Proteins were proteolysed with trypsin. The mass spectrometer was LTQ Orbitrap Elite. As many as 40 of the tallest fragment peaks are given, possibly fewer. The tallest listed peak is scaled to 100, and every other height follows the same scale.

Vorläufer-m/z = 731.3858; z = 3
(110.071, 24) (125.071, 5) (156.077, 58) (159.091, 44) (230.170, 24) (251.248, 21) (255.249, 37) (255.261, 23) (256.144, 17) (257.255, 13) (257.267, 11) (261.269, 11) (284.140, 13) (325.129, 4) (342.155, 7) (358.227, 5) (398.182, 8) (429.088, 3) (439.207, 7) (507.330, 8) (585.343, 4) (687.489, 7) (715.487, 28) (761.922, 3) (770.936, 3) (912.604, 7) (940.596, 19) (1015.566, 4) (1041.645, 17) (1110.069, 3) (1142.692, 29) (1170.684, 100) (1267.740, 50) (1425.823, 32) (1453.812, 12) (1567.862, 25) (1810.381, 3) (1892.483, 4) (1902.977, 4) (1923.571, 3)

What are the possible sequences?
  [TMT6plex]-QK[TMT6plex]PQTEPWNWPWH: 99%

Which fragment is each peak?
156.08,y1
342.16,y2
439.21,y3
358.23,b1
715.49,b2
940.60,b4
1041.65,b5
1170.68,b6
1267.74,b7
1453.81,b8
1567.86,b9
687.49,a2
912.60,a4
1142.69,a6
1425.82,a8
256.14,internal PW-CO
284.14,internal PW
398.18,internal PWN
110.07,immonium H
159.09,immonium W
230.17,cleaved tag

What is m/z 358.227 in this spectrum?
The peak at m/z 358.227 is assigned to b1, which represents the first residue (Q), charge 1+.

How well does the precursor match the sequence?
Compared with the calculated m/z (731.3862), the error amounts to -0.6 ppm.

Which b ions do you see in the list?
b1, b2, b4, b5, b6, b7, b8 and b9.